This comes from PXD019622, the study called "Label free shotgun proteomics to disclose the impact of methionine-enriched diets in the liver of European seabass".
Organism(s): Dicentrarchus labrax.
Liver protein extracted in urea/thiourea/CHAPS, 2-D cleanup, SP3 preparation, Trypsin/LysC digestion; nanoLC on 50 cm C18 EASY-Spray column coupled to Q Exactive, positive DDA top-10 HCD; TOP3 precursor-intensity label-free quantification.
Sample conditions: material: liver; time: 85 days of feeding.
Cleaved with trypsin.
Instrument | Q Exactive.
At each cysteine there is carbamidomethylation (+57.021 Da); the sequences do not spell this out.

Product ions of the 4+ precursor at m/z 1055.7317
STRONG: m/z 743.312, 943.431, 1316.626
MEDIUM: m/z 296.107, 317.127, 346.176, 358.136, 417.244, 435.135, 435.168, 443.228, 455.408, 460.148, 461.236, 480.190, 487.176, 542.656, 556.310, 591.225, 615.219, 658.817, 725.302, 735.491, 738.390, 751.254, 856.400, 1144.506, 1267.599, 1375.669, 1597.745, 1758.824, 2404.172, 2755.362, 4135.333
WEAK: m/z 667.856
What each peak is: 743.312 y(6) | 856.400 y(7) +I | 943.431 y(8) +S | 1316.626 y(11) +PYL | 658.817 y(11)++ | 317.127 b(3) +QMG | 480.190 b(4) +Y | 725.302 y(6)-H2O | 591.225 b(5)-NH3 | 751.254 b(6)-NH3 | 1144.506 b(18)-NH3++ | 358.136 internal-DNQ | 460.148 internal-PCSD | 461.236 internal-PYLS | 487.176 internal-EDNQ | 615.219 internal-YQCY
Ranking: {"QMGYQCYLNFFDLRDPQQIEDNQPYLSIPCSDHK": "toss-up"}
Precursor neutral mass: 4218.898 Da